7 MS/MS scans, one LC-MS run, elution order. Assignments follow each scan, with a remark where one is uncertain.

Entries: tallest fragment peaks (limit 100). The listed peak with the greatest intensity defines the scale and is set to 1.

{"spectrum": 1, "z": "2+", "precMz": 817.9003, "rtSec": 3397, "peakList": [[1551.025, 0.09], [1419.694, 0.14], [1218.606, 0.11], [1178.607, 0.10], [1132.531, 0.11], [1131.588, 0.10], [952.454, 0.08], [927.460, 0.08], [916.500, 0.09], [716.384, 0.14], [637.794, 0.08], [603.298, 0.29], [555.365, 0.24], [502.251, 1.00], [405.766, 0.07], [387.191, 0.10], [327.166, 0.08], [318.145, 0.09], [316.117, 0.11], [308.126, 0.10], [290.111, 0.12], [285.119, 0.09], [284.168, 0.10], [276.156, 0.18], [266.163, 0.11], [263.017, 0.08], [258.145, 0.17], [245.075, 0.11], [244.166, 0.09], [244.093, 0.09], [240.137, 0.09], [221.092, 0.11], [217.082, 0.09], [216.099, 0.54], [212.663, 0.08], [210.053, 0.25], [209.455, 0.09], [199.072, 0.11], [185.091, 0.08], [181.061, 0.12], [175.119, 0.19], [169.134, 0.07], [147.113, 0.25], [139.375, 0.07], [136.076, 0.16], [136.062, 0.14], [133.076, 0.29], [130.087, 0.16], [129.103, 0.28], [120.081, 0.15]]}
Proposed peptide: SQSNSSQSLLTPEEK
Confidence: 99%
Modifications: none | Calculated monoisotopic mass: 1633.7795 Da | Precursor error: +4.0 ppm | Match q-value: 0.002
Fragment annotation: 129.103 (y1-H2O), 130.087 (y1-NH3), 147.113 (y1), 199.072 (b2-NH3), 216.099 (b2), 258.145 (y2-H2O), 276.156 (y2), 285.119 (b3-H2O), 387.191 (y3-H2O), 502.251 (y4), 603.298 (y5), 716.384 (y6), 916.500 (y8), 1131.588 (y10), 1419.694 (y13)

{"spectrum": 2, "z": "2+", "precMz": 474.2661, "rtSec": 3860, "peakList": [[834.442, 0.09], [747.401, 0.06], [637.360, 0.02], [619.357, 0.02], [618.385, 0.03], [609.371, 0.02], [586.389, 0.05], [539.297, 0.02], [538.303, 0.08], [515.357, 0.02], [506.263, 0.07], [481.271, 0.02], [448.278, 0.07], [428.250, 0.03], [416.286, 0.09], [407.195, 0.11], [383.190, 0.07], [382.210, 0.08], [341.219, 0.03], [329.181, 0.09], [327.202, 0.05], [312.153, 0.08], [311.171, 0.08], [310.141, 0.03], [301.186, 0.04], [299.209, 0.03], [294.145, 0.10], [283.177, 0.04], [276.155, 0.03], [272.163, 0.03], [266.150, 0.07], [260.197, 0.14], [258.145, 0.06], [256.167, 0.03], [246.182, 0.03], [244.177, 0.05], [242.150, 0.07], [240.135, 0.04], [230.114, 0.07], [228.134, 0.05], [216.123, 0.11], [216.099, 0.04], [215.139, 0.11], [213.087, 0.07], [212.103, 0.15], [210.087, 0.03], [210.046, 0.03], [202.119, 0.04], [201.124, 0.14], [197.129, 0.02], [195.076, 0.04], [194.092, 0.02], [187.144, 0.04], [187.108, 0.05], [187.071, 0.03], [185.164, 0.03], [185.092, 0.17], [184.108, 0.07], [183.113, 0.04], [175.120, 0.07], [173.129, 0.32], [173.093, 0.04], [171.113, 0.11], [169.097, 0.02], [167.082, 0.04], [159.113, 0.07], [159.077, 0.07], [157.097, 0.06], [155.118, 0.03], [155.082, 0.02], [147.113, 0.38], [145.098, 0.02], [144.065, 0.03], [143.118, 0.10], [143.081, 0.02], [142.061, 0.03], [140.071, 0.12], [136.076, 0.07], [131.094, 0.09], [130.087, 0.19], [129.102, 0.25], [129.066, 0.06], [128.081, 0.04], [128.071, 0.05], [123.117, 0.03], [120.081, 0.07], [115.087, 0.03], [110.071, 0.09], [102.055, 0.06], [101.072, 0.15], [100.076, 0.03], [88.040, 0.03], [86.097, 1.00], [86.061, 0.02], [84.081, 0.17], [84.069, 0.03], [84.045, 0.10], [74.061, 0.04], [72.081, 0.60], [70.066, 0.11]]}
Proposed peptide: LSGAIVMEK
Confidence: 99%
Modifications: none | Calculated monoisotopic mass: 946.5158 Da | Precursor error: +2.0 ppm | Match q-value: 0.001
Fragment annotation: 72.081 (Imm-V), 84.045 (Imm-E-H2O), 84.081 (Imm-K-NH3), 86.097 (Imm-L/I), 102.055 (Imm-E), 129.102 (y1-H2O), 130.087 (y1-NH3), 147.113 (y1), 173.129 (a2), 183.113 (b2-H2O), 201.124 (b2), 216.099 (int. SGA), 240.135 (b3-H2O), 242.150 (int. GAI), 258.145 (b3), 276.155 (y2), 301.186 (a4), 311.171 (b4-H2O), 329.181 (b4), 341.219 (int. GAIV), 407.195 (y3), 506.263 (y4), 747.401 (y7), 834.442 (y8)

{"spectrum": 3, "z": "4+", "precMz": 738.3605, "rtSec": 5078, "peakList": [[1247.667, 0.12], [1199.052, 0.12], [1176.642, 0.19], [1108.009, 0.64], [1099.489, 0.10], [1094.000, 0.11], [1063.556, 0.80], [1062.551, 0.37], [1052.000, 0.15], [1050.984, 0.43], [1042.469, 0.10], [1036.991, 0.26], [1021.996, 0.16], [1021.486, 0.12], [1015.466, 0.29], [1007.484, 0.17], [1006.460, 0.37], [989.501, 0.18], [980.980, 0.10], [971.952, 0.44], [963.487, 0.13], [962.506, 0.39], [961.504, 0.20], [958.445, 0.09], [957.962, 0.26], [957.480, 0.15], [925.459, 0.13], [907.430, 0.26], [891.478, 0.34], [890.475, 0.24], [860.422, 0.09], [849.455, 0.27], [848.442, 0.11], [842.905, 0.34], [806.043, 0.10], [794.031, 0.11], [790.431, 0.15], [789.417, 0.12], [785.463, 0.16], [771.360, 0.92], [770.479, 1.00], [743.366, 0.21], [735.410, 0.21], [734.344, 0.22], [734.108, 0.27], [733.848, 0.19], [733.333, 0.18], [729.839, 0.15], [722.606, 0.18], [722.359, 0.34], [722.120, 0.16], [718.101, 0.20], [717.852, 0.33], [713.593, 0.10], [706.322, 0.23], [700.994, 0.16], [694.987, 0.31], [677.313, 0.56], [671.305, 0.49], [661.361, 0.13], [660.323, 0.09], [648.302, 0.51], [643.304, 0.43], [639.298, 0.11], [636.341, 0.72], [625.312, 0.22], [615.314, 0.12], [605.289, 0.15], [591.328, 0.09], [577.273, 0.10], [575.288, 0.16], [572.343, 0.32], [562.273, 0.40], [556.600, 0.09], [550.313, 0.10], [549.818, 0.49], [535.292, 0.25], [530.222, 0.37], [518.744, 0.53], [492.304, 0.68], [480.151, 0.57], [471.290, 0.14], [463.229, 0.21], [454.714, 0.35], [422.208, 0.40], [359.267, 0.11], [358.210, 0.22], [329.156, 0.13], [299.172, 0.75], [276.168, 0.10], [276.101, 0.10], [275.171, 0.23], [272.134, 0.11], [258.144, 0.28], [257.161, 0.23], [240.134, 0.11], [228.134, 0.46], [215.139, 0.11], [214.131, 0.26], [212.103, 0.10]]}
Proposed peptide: RDEELQHQLTRYDEESANVTLM[+15.9949]QK as its M+1 isotope
Confidence: 99%
Modifications: oxidation on M22 | Calculated monoisotopic mass: 2948.3934 Da | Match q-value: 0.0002
Fragment annotation: 215.139 (int. LT), 257.161 (y2-H2O), 258.144 (y2-NH3), 272.134 (b2), 275.171 (y2), 276.101 (int. M[+15.9949]Q), 358.210 (y3-CH4SO), 422.208 (y3), 454.714 (b7 2+), 471.290 (y4-CH4SO), 518.744 (b8 2+), 530.222 (b4), 535.292 (y4), 562.273 (b13 3+), 572.343 (y5-CH4SO), 575.288 (b9 2+), 605.289 (b14 3+), 615.314 (a5), 636.341 (y5), 643.304 (b5), 648.302 (b15 3+), 677.313 (b16 3+), 700.994 (b17 3+), 733.848 (parent-NH3 4+), 735.410 (y6), 743.366 (a6), 771.360 (b6), 842.905 (b13 2+), 849.455 (y7), 907.430 (b14 2+), 957.480 (y16 2+), 971.952 (b15 2+), 989.501 (y9-H2O), 1006.460 (b16-H2O 2+), 1015.466 (b16 2+), 1042.469 (b17-NH3 2+), 1050.984 (b17 2+), 1099.489 (b18-NH3 2+), 1108.009 (b18 2+), 1199.052 (b20-H2O 2+)

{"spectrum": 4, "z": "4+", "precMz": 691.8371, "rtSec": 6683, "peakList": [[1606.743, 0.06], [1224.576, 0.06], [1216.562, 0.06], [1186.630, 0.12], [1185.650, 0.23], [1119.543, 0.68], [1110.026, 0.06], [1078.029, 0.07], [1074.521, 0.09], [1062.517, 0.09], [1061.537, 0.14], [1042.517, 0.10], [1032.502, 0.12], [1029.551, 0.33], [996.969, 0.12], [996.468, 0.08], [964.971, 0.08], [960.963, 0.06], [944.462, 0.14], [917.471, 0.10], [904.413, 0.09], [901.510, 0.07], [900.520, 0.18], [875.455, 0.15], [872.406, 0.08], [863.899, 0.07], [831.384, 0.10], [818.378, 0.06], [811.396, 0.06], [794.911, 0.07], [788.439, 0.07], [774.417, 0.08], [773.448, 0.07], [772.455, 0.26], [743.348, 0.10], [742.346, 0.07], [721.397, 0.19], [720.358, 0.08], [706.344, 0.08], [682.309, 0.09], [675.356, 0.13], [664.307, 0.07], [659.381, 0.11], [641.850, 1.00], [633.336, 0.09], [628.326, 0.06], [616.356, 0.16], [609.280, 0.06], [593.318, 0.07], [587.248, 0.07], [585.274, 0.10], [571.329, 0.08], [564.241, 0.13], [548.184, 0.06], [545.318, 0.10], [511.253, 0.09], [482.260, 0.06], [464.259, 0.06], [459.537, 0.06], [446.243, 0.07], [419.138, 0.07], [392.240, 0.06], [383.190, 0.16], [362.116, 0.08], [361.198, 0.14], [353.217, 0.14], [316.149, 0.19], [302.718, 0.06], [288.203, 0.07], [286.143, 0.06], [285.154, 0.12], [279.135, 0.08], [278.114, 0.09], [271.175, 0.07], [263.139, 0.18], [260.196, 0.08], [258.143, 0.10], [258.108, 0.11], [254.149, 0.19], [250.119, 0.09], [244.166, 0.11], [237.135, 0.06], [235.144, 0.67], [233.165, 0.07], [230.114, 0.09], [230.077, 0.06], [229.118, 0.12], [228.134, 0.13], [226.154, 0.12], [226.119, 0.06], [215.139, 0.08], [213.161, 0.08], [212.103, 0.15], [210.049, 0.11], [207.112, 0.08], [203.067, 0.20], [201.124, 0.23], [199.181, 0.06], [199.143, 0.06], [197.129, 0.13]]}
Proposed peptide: SDIASAAGVALHGQNM[+15.9949]YWTDNRLEK as its M+1 isotope
Confidence: 90%
Modifications: oxidation on M16 | Calculated monoisotopic mass: 2762.3082 Da | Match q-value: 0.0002
Fragment annotation: 203.067 (b2), 258.143 (y2-H2O), 316.149 (b3), 659.381 (y5), 743.348 (y11 2+), 774.417 (y6), 875.455 (y7), 904.413 (y14 2+), 960.963 (y15 2+), 996.468 (y16 2+), 996.969 (y16 2+ 13C), 1042.517 (y18-CH4SO 2+), 1061.537 (y8), 1074.521 (y18 2+), 1110.026 (y19 2+), 1224.576 (y22 2+)

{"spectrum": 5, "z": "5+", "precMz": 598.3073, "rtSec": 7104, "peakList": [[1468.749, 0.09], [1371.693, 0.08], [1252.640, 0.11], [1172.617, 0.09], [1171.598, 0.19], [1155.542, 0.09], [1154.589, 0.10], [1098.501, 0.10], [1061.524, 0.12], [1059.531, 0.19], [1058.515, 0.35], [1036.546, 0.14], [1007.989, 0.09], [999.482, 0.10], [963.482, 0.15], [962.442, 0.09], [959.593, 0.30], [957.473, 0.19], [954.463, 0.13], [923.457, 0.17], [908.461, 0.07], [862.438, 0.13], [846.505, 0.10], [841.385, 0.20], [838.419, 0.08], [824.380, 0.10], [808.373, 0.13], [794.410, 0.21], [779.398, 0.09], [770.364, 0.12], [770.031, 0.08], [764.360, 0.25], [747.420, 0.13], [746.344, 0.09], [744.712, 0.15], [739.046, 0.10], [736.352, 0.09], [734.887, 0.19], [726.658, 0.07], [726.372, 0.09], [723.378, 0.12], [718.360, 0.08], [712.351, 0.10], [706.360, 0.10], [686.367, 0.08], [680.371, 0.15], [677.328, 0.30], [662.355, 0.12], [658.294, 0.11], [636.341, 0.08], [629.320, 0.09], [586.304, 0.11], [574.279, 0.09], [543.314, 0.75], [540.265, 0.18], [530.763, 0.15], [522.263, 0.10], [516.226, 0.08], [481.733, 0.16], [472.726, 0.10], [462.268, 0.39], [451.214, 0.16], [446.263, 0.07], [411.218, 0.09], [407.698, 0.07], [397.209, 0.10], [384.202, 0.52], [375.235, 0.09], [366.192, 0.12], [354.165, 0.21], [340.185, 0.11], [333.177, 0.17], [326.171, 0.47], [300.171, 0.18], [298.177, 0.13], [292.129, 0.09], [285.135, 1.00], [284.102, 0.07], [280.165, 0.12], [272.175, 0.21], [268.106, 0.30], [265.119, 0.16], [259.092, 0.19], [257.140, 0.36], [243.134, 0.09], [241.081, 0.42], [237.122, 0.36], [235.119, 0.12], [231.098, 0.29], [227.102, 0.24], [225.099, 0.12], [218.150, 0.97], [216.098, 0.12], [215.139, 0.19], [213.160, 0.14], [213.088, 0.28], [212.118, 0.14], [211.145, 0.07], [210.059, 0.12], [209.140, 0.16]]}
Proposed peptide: EEIVFHPEIAEHSPTVLTYNHPIDAK as its M+1 isotope
Confidence: 99%
Modifications: none | Calculated monoisotopic mass: 2985.4872 Da | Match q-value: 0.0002
Fragment annotation: 218.150 (y2), 231.098 (a2), 241.081 (b2-H2O), 259.092 (b2), 280.165 (int. PTV-H2O), 298.177 (int. PTV), 326.171 (int. PID), 333.177 (y3), 340.185 (int. PEI), 354.165 (b3-H2O), 384.202 (int. VFH), 397.209 (int. PIDA), 446.263 (y4), 540.265 (int. PEIAE), 543.314 (y5), 586.304 (y10 2+), 662.355 (y6-H2O), 677.328 (int. PEIAEH), 680.371 (y6), 686.367 (y12 2+), 712.351 (y19 3+), 726.372 (y13-NH3 2+), 734.887 (y13 2+), 744.712 (y20 3+), 794.410 (y7), 838.419 (y15-NH3 2+), 908.461 (b16 2+), 957.473 (y8), 1058.515 (y9), 1059.531 (y19-NH3 2+), 1154.589 (y10-NH3), 1171.598 (y10)

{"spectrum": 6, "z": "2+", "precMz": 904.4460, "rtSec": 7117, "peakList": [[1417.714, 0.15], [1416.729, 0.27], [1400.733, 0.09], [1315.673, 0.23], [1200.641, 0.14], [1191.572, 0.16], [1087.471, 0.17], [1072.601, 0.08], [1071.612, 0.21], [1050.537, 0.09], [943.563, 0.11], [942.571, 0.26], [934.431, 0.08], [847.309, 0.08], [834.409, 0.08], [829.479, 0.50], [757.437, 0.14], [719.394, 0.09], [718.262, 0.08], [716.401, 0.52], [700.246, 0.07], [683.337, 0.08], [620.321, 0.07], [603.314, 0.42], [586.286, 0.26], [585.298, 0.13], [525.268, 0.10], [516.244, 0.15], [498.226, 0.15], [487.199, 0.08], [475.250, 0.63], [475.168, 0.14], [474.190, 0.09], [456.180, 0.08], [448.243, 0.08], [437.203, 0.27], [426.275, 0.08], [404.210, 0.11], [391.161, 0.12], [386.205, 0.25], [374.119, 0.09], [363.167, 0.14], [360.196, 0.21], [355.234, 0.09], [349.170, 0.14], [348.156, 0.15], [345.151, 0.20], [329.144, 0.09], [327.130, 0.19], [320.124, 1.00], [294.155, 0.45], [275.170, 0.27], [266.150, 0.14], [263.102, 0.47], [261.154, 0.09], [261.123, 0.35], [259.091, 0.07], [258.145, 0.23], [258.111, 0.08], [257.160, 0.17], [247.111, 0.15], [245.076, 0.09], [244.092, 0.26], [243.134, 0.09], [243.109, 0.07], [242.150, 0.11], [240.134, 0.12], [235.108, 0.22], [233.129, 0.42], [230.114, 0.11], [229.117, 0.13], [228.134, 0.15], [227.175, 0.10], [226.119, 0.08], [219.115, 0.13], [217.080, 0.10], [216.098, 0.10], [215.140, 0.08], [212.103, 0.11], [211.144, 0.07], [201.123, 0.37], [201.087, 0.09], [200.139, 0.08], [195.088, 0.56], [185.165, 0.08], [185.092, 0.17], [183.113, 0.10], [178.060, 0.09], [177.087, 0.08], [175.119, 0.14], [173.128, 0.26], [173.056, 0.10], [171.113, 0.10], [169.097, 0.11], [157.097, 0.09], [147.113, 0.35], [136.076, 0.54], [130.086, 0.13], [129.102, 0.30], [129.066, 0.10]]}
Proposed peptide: FDGATDEEILLQAEQK as its M+1 isotope
Confidence: 99%
Modifications: none | Calculated monoisotopic mass: 1805.8683 Da | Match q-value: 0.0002
Fragment annotation: 129.102 (y1-H2O), 130.086 (y1-NH3), 147.113 (y1), 212.103 (int. GAT-H2O), 230.114 (int. GAT), 235.108 (a2), 244.092 (int. DGA), 257.160 (y2-H2O), 258.145 (y2-NH3), 263.102 (b2), 275.170 (y2), 320.124 (b3), 329.144 (int. QAE), 355.234 (int. LLQ), 363.167 (a4), 374.119 (int. DEE), 386.205 (y3-H2O), 391.161 (b4), 404.210 (y3), 474.190 (b5-H2O), 475.168 (int. TDEE), 475.250 (y4), 585.298 (y5-H2O), 586.286 (y5-NH3), 603.314 (y5), 716.401 (y6), 718.262 (b7-H2O), 829.479 (y7), 847.309 (b8-H2O), 942.571 (y8), 1071.612 (y9), 1200.641 (y10), 1315.673 (y11), 1416.729 (y12)

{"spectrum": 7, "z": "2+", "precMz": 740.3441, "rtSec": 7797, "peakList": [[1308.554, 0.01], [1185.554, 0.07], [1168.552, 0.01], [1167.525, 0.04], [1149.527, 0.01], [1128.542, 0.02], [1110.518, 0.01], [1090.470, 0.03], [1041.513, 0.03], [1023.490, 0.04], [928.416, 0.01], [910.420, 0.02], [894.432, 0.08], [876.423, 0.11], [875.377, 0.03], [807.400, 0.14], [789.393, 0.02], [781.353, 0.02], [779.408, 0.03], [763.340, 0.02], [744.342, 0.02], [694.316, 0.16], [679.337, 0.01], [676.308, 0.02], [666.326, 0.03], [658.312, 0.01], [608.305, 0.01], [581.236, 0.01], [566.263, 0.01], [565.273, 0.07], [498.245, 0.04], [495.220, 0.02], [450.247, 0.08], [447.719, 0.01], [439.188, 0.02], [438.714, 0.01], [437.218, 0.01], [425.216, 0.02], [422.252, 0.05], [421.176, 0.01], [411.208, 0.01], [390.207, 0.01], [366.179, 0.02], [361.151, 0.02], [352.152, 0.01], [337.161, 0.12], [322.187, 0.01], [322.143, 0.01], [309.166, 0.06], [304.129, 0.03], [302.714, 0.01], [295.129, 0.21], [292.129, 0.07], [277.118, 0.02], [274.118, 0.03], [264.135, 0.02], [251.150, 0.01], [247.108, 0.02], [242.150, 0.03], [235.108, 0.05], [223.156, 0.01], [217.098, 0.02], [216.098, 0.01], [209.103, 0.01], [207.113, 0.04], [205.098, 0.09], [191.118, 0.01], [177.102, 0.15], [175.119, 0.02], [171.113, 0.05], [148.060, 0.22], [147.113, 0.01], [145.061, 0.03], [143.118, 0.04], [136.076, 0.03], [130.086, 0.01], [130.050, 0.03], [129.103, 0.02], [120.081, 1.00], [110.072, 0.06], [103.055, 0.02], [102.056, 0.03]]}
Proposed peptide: AVAFSQMFGDYSR as its M+1 isotope
Confidence: 55%
Competing matches: anything else, probability 45%
Fragment annotation: 120.081 (Imm-F), 136.076 (Imm-Y), 143.118 (a2), 171.113 (b2), 175.119 (y1), 242.150 (b3), 425.216 (y3), 744.342 (y6), 875.377 (y7), 1090.470 (y9), 1308.554 (y11)

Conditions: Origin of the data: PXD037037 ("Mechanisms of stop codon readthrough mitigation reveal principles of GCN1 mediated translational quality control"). Species in the dataset: Caenorhabditis elegans and Homo sapiens. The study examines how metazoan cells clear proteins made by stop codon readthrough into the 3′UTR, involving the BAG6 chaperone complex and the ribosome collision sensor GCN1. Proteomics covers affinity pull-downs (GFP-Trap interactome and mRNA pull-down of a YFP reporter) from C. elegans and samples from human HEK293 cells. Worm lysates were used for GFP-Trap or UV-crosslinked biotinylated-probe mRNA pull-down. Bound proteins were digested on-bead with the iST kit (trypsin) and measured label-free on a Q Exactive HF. The protease here was trypsin. The mass spectrometer used was Q Exactive HF, with HCD as the fragmentation method.